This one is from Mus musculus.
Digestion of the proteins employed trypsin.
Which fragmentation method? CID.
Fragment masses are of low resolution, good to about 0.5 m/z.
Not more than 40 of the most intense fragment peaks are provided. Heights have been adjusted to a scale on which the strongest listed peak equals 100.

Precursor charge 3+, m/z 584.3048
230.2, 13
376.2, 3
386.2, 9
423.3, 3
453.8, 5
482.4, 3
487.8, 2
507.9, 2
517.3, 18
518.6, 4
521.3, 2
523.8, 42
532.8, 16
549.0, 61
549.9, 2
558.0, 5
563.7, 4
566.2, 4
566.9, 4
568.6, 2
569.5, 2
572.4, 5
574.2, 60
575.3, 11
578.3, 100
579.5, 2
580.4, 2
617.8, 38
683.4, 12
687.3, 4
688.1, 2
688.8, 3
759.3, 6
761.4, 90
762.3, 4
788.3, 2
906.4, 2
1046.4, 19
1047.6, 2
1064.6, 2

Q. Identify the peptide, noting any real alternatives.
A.
- [TMT6plex]-TGEEIFGTIGMRPN 0.99

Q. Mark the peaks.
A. 230.2 is y2, 386.2 is y3, 423.3 is y8(2+), 482.4 is b7(2+), 487.8 is y9-H2O(2+), 517.3 is y4 or b3, 523.8 is b8-H2O(2+), 532.8 is b8(2+), 574.2 is y5, 575.3 is y5 iso1, 578.3 is parent-H2O(3+), 617.8 is y11(2+) or b10(2+), 683.4 is b11(2+), 687.3 is y6, 688.1 is y6 iso1, 759.3 is b5, 761.4 is b12(2+), 788.3 is y7, 906.4 is b6, 1046.4 is b8-H2O, 1047.6 is b8-H2O iso1, 1064.6 is b8

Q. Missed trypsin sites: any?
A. Zero missed sites.

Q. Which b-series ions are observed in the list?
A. b5, b6, b7, b8, b11 and b12.

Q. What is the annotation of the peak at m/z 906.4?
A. The peak at m/z 906.4 is the ion b6, which here means the first 6 residues (TGEEIF), charge 1+.